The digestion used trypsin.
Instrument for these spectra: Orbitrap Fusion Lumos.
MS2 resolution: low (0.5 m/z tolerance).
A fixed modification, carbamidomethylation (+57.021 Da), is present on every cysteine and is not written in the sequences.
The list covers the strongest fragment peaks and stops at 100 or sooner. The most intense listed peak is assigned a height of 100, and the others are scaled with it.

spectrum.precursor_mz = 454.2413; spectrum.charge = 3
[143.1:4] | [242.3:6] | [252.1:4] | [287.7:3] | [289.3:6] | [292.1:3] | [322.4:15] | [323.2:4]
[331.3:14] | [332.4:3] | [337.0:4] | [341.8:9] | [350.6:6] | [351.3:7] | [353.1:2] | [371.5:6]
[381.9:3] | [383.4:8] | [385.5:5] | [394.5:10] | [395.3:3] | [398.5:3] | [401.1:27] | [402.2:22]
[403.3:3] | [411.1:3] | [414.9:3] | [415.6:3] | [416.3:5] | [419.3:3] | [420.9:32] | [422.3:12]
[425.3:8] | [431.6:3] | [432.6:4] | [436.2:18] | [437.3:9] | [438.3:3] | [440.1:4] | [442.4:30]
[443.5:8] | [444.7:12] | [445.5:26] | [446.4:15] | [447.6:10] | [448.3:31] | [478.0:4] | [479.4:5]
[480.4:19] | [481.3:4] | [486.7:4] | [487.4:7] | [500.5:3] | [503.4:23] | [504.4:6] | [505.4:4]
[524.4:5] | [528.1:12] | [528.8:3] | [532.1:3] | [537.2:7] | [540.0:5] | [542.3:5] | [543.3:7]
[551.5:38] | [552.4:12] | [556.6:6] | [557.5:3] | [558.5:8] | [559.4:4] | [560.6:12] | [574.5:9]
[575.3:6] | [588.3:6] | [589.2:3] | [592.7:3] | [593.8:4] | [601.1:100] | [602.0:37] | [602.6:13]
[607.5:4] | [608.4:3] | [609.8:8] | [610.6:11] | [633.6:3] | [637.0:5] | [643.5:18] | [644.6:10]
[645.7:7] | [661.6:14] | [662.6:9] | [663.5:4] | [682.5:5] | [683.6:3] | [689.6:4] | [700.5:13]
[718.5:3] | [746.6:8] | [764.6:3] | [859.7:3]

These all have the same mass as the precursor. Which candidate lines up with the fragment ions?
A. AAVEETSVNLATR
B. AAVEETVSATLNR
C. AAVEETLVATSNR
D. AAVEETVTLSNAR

It is B, AAVEETVSATLNR.

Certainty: 0.99
Fragment assignments: y2 289.3 | y4 503.4 | y5 574.5 | y6 661.6 | y6^2 331.3 | y10^2 560.6 | b3 242.3 | b5 500.5 | b7 700.5 | b8^2 394.5 | b10^2 480.4 | y10-18^2 551.5 | b7-18^2 341.8 | b9-18^2 420.9 | b11-18^2 528.1 | y11-18^2 or b6 601.1 | precursor-18^3 448.3 | y4+i 504.4